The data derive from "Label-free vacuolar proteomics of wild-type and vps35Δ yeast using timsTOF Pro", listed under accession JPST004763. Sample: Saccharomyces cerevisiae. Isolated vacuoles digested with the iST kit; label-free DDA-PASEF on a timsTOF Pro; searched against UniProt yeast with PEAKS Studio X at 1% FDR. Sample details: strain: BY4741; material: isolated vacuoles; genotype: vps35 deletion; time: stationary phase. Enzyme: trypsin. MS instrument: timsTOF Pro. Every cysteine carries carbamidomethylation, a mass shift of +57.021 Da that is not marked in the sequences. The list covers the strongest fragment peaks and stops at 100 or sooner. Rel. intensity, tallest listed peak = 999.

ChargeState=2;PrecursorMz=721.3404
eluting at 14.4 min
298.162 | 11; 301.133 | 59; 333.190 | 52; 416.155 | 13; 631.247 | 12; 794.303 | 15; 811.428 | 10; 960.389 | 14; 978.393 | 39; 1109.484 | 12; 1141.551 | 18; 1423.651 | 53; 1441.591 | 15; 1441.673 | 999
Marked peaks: 333.190 -> y2 +WK, 811.428 -> y6, 1141.551 -> y9 +DNT, 301.133 -> b2 +HY, 416.155 -> b3 +D, 631.247 -> b5 +NT, 794.303 -> b6 +Y, 1109.484 -> b9 +TTI, 978.393 -> b8-H2O, 1441.673 -> parent
Best match: HYDNTYTTIWK
Probability correct: 99%
Mods: none
Monoisotopic mass: 1440.6674 Da
Mass error: -0.8 ppm
Backbone bonds with an ion: 5 of 10
Precursor neutral mass: 1440.666 Da